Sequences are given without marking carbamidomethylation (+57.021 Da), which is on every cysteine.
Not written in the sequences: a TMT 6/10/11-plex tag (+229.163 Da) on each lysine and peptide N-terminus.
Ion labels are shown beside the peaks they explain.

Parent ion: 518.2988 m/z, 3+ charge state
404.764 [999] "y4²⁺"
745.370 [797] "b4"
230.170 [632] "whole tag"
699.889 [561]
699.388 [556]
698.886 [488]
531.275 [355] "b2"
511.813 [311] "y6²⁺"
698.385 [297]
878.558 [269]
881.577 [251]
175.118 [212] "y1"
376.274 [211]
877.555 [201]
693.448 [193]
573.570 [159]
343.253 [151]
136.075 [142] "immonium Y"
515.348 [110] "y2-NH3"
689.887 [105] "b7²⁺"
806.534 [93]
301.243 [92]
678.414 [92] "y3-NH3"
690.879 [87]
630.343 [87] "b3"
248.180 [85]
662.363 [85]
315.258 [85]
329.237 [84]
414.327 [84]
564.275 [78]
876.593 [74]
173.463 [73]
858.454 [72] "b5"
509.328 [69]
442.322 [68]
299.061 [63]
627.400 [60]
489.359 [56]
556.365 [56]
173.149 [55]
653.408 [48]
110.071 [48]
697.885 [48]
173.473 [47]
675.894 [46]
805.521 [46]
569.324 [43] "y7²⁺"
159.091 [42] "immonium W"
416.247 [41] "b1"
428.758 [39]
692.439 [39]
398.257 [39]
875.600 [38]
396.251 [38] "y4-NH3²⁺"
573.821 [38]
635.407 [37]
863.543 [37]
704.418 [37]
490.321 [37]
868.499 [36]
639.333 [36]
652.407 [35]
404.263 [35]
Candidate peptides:
* WDVDLYKR - 99%
Modified residues: only the fixed ones | Chemical formula: C67[13C]8H115N15[15N]2O18 | Precursor mass error: -4.5 ppm | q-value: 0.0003 | Protein's organism: Chaetomium thermophilum | Residues the ladder does not order: Y6-K7

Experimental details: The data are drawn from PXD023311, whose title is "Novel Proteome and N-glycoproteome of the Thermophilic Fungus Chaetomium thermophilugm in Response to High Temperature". The biological source of the sample is Thermochaetoides thermophila. Protease for the digest: trypsin. Which instrument and fragmentation? Q Exactive Plus and HCD.